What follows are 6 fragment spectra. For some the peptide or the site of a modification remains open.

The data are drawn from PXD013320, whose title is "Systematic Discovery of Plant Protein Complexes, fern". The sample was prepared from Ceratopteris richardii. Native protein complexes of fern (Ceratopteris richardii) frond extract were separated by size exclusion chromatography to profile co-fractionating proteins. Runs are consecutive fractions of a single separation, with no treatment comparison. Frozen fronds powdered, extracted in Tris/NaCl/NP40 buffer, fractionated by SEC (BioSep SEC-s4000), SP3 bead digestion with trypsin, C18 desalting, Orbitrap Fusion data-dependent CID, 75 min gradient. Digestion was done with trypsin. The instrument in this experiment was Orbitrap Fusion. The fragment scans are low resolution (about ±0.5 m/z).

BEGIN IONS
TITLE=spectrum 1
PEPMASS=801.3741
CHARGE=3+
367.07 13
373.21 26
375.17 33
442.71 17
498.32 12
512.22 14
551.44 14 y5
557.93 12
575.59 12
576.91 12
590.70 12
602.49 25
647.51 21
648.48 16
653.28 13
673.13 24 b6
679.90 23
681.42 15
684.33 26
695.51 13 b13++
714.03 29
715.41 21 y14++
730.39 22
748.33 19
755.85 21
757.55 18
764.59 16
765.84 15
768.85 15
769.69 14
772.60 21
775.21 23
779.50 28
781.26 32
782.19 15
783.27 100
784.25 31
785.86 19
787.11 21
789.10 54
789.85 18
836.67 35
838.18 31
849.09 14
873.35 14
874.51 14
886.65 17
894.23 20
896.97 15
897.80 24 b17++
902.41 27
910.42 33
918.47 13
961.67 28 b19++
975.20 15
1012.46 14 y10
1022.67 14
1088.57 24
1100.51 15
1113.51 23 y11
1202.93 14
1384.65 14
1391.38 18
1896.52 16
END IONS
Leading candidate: TEEEAIDLANDSTYGLAGAVM[+15.9949]SK via the M+1 peak
Match probability: 55%
Alternative assignments: another sequence or form 45%
Neutral mass: 2401.100 Da (M+1 peak)

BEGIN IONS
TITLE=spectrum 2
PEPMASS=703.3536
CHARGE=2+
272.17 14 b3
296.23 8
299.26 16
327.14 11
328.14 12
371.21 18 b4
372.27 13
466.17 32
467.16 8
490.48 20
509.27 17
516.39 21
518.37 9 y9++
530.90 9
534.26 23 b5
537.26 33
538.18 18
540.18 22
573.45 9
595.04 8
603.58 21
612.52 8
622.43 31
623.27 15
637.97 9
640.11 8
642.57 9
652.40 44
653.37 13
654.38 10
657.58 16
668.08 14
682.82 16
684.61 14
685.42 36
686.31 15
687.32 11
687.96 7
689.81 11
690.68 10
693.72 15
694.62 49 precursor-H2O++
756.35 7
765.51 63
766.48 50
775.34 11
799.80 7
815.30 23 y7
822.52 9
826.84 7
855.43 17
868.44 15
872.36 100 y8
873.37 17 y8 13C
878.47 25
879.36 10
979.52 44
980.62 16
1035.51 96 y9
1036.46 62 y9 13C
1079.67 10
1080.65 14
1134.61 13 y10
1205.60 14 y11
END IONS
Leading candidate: LSAVYGGTYM[+15.9949]LSK
Match probability: 99%
Alternative assignments: none
Elemental formula: C63H100N14O20S; Explained intensity: 33%; Bonds covered: 5 of 12; Neutral mass: 1404.693 Da

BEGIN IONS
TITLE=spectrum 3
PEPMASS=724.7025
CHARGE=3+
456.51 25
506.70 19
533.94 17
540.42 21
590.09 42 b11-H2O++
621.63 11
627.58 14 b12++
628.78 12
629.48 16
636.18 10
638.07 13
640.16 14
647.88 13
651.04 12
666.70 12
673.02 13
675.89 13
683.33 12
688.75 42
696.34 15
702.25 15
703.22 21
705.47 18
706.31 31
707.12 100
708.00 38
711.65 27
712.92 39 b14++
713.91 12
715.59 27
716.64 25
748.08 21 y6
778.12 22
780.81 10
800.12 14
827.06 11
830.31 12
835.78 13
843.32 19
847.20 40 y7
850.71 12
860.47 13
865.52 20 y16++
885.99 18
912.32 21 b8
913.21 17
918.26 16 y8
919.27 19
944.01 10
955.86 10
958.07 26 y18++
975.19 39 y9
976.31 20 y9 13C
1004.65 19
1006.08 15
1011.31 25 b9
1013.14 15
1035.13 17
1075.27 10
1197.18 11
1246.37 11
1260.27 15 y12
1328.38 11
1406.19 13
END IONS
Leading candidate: EQGQQEVIVSVGAVNEATWK
Match probability: 90%
Alternative assignments: none
Elemental formula: C94H150N26O33; Explained intensity: 27%; Bonds covered: 8 of 19; Protein's organism: Ceratopteris richardii; Neutral mass: 2171.086 Da

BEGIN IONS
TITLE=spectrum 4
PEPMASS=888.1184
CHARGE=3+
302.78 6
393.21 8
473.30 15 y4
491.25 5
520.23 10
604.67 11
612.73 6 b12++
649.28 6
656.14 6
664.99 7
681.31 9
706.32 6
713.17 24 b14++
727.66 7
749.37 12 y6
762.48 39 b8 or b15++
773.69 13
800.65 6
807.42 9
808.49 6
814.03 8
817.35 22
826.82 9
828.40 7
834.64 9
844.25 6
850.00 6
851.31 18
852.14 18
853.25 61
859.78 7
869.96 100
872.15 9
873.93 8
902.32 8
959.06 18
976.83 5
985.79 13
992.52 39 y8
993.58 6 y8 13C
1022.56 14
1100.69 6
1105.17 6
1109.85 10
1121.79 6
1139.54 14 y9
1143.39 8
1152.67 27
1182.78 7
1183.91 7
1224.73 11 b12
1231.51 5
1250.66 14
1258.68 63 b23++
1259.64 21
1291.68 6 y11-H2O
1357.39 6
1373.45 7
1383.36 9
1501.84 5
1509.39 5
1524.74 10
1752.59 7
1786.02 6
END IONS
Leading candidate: PLVGNLAPDFEAEAVFDQEFINVK
Match probability: 90%
Alternative assignments: none
Elemental formula: C123H184N28O38; Explained intensity: 27%; Bonds covered: 7 of 23; Protein's organism: Ceratopteris richardii; Neutral mass: 2661.333 Da

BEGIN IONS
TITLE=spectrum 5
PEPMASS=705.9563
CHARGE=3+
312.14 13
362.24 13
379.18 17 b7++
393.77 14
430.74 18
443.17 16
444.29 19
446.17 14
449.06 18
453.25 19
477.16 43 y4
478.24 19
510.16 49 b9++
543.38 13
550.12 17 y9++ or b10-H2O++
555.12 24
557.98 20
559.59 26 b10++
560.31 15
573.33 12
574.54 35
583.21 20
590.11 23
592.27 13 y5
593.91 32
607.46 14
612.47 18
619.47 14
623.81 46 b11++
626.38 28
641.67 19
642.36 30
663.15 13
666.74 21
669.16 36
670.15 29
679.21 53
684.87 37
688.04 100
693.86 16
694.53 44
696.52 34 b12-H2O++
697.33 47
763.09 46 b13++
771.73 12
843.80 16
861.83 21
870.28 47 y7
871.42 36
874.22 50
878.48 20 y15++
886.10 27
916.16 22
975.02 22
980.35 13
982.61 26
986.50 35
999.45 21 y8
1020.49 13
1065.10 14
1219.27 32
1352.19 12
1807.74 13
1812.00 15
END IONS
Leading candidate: M[+15.9949]VNN[+0.9840]GHSFNVEYDDSQDK
Match probability: 70%
Alternative assignments: M[+15.9949]VNNGHSFN[+0.9840]VEYDDSQDK 5%; M[+15.9949]VN[+0.9840]NGHSFNVEYDDSQDK 5%; another sequence or form 20%
Neutral mass: 2114.847 Da

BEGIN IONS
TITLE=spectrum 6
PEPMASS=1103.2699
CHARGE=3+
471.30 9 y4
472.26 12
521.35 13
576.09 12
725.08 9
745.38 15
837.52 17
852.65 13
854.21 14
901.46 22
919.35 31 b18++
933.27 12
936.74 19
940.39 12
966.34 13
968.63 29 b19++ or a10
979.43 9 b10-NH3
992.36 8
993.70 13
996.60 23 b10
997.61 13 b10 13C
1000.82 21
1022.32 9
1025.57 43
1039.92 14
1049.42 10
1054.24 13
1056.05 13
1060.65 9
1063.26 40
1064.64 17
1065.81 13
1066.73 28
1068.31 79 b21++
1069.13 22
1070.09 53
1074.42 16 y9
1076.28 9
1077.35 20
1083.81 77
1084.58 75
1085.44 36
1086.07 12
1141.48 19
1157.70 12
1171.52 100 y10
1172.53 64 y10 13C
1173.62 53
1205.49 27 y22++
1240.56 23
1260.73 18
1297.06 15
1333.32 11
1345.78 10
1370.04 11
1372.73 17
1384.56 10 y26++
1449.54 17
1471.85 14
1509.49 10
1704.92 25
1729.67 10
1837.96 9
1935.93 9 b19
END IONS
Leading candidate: IVDVLNGADVPSAEEVEVVISPPFVFLPQVK via the M+1 peak
Match probability: 60%
Alternative assignments: IVDVLN[+0.9840]GADVPSAEEVEVVISPPFVFLPQVK 25%; another sequence or form 15%
Protein's organism: Ceratopteris richardii; Neutral mass: 3306.788 Da (M+1 peak)